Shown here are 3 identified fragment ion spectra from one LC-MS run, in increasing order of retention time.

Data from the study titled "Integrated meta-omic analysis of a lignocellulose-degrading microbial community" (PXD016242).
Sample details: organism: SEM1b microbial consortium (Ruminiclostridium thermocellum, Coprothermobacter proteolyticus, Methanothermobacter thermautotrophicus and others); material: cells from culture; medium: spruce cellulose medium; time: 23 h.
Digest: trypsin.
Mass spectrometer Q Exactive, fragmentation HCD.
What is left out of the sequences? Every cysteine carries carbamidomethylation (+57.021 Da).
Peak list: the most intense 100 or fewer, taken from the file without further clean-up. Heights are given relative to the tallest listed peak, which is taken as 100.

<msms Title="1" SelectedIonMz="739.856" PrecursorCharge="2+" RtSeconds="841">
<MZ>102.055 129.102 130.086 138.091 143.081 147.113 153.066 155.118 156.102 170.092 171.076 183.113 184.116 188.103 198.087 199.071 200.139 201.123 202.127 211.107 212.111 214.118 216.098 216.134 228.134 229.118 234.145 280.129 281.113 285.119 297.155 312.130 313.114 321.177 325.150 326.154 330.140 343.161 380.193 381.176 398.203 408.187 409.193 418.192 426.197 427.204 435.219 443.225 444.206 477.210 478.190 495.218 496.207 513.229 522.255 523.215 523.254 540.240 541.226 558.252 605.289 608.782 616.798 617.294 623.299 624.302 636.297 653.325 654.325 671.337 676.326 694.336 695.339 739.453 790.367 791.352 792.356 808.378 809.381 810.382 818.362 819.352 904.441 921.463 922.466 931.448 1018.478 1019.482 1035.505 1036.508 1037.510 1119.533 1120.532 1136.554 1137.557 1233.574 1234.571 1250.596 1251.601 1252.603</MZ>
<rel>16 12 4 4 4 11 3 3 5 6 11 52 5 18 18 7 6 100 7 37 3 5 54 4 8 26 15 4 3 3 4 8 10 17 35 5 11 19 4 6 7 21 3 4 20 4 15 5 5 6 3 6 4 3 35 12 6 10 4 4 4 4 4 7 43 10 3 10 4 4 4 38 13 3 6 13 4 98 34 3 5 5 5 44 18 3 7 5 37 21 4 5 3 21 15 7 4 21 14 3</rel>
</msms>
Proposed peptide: EVNTNINATSNSSK (99%)
Monoisotopic mass: 1477.7009 Da
Share of listed intensity explained: 83%
Measured neutral mass: 1477.697 Da
Explained peaks: 147.113 (y1), 234.145 (y2), 321.177 (y3), 435.219 (y4), 522.255 (y5), 623.299 (y6), 694.336 (y7), 808.378 (y8), 921.463 (y9), 1035.505 (y10), 1136.554 (y11), 1250.596 (y12), 229.118 (b2), 343.161 (b3), 444.206 (b4), 558.252 (b5), 671.337 (b6), 129.102 (y1-18), 130.086 (y1-17), 216.134 (y2-18), 418.192 (y4-17), 605.289 (y6-18), 676.326 (y7-18), 790.367 (y8-18), 791.352 (y8-17), 904.441 (y9-17), 1018.478 (y10-17), 1119.533 (y11-17), 1233.574 (y12-17), 616.798 (y12-18^2), 617.294 (y12-17^2), 211.107 (b2-18), 325.150 (b3-18), 426.197 (b4-18), 540.240 (b5-18), 541.226 (b5-17), 653.325 (b6-18), 102.055 (a1), 201.123 (a2), 188.103 (internal NT-28), 198.087 (internal NT-18), 200.139 (internal NI-28), 214.118 (internal VN), 216.098 (internal NT), 228.134 (internal NI), 312.130 (internal NTN-18), 330.140 (internal NTN), 443.225 (internal NTNI), 202.127 (a2 M+1), 212.111 (b2-18 M+1), 326.154 (b3-18 M+1), 427.204 (b4-18 M+1), 523.254 (y5 M+1), 624.302 (y6 M+1), 654.325 (b6-18 M+1), 695.339 (y7 M+1), 792.356 (y8-17 M+1), 809.381 (y8 M+1), 810.382 (y8 M+2), 922.466 (y9 M+1), 1019.482 (y10-17 M+1), 1036.508 (y10 M+1), 1037.510 (y10 M+2), 1120.532 (y11-17 M+1), 1137.557 (y11 M+1), 1234.571 (y12-17 M+1), 1251.601 (y12 M+1), 1252.603 (y12 M+2)

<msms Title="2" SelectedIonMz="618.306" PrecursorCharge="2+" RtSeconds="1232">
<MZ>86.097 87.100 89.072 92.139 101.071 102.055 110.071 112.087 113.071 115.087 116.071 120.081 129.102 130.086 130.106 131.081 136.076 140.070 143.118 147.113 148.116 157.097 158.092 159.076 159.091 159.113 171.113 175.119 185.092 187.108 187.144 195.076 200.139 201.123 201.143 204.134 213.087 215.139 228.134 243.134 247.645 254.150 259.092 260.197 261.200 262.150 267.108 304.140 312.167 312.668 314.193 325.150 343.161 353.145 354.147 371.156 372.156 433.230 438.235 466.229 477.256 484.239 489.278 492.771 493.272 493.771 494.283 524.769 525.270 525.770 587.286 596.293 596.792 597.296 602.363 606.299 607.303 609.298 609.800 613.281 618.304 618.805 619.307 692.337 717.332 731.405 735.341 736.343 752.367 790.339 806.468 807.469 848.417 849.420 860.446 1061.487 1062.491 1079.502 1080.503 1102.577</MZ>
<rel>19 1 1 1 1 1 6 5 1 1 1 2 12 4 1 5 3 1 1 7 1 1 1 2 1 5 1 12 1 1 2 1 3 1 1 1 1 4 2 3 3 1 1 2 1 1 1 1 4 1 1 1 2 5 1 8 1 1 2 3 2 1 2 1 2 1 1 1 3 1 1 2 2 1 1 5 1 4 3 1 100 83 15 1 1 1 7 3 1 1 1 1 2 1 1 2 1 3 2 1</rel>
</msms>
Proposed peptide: [Gln->pyro-Glu]-QTGTLEEYRR (99%)
Monoisotopic mass: 1234.5942 Da
Share of listed intensity explained: 71%
Measured neutral mass: 1234.597 Da
Explained peaks: 175.119 (y1), 494.283 (y3), 752.367 (y5), 433.230 (y6^2), 213.087 (b2), 371.156 (b4), 484.239 (b5), 613.281 (b6), 1061.487 (b9), 158.092 (y1-17), 314.193 (y2-17), 477.256 (y3-17), 606.299 (y4-17), 735.341 (y5-17), 848.417 (y6-17), 195.076 (b2-18), 353.145 (b4-18), 466.229 (b5-18), 185.092 (a2), 343.161 (a4), 609.298 (precursor-18^2), 618.304 (precursor^2), 86.097 (imm(L/I)), 101.071 (imm(Q)), 102.055 (imm(E)), 112.087 (imm(R-17)), 136.076 (imm(Y)), 87.100 (imm(L/I) M+1), 354.147 (b4-18 M+1), 372.156 (b4 M+1), 607.303 (y4-17 M+1), 609.800 (precursor-18^2 M+1), 618.805 (precursor^2 M+1), 619.307 (precursor^2 M+2), 736.343 (y5-17 M+1), 849.420 (y6-17 M+1), 1062.491 (b9 M+1)

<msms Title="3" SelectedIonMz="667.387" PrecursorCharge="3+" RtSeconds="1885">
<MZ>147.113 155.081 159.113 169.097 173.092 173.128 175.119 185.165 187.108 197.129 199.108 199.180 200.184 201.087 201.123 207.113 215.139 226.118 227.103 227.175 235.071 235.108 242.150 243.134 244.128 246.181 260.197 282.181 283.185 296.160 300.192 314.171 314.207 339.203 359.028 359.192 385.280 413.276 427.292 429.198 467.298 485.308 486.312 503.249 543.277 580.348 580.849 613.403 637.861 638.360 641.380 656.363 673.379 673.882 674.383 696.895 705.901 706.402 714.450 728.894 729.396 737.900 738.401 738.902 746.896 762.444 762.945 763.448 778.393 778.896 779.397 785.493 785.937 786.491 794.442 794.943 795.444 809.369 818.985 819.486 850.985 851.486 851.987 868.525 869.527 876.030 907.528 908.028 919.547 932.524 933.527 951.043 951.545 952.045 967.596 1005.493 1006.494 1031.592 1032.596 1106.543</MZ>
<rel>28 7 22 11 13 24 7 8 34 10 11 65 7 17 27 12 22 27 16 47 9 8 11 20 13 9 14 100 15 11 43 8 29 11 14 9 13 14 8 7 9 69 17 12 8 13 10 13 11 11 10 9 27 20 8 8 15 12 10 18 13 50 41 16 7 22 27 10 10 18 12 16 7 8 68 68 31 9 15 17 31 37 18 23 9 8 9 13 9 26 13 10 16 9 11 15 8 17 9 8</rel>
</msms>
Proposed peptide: VSLLLEADKVM[Oxidation]ATKPQLK (99%)
Monoisotopic mass: 1999.1387 Da
Share of listed intensity explained: 86%
Measured neutral mass: 1999.139 Da
Explained peaks: 147.113 (y1), 260.197 (y2), 485.308 (y4), 613.403 (y5), 714.450 (y6), 785.493 (y7), 932.524 (y8), 1031.592 (y9), 580.348 (y10^2), 637.861 (y11^2), 673.379 (y12^2), 737.900 (y13^2), 794.442 (y14^2), 850.985 (y15^2), 907.528 (y16^2), 951.043 (y17^2), 187.108 (b2), 300.192 (b3), 413.276 (b4), 467.298 (y4-18), 868.525 (y8-64), 967.596 (y9-64), 641.380 (y12-64^2), 705.901 (y13-64^2), 728.894 (y13-18^2), 762.444 (y14-64^2), 785.937 (y14-17^2), 818.985 (y15-64^2), 169.097 (b2-18), 282.181 (b3-18), 951.545 (b9-18), 159.113 (a2), 385.280 (a4), 155.081 (internal AT-18), 173.092 (internal AT), 173.128 (internal SL-28), 199.180 (internal LL-28), 201.087 (internal EA), 201.123 (internal SL), 215.139 (internal LE-28), 226.118 (internal PQ), 227.175 (internal LL), 242.150 (internal QL), 243.134 (internal LE), 244.128 (internal DK), 296.160 (internal LEA-18), 314.171 (internal LEA), 314.207 (internal SLL), 339.203 (internal PQL), 427.292 (internal SLLL), 429.198 (internal LEAD), 200.184 (internal LL-28 M+1), 283.185 (b3-18 M+1), 486.312 (y4 M+1), 580.849 (y10^2 M+1), 638.360 (y11^2 M+1), 673.882 (y12^2 M+1), 674.383 (y12^2 M+2), 706.402 (y13-64^2 M+1), 729.396 (y13-18^2 M+1), 738.401 (y13^2 M+1), 738.902 (y13^2 M+2), 762.945 (y14-64^2 M+1), 763.448 (y14-64^2 M+2), 786.491 (y7 M+1), 794.943 (y14^2 M+1), 795.444 (y14^2 M+2), 819.486 (y15-64^2 M+1), 851.486 (y15^2 M+1), 851.987 (y15^2 M+2), 869.527 (y8-64 M+1), 908.028 (y16^2 M+1), 933.527 (y8 M+1), 1032.596 (y9 M+1)